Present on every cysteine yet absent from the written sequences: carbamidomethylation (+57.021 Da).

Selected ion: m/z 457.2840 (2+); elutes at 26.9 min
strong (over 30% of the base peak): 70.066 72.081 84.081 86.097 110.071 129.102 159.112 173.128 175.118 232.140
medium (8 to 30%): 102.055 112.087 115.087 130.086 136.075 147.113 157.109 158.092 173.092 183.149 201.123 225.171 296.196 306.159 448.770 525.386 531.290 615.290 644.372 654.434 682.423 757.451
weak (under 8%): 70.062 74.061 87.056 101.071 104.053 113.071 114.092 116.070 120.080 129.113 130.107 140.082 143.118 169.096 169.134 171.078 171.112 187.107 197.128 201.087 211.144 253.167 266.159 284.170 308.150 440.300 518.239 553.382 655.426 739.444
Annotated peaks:
86.097: imm. L/I
102.055: imm. E
112.087: imm. R-NH3
129.113: a1
157.109: y1-H2O
158.092: y1-NH3
175.118: y1
232.140: y2
253.167: b2-NH3
440.300: b4
448.770: precursor-NH3(2+)
525.386: a5
531.290: y5
553.382: b5
644.372: y6
682.423: b6
739.444: b7
757.451: y7
Call: RLIGLEGR (confidence 0.99)
Theoretical neutral mass: 912.5505 Da | Precursor mass error: +3.2 ppm | Cleavages seen: 7 of 7 | Observed mass: 912.553 Da | Order not fixed by the main ion series: none

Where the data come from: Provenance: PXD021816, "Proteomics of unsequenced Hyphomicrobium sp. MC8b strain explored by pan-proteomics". Taxon: Hyphomicrobium sp. MC8b. Conditions of this sample: strain: MC8b; material: cells; medium: mineral minimal medium; time: exponential phase; genome: PRJEB40967. Proteins were cut into peptides with trypsin. For these measurements the instrument was Q Exactive HF.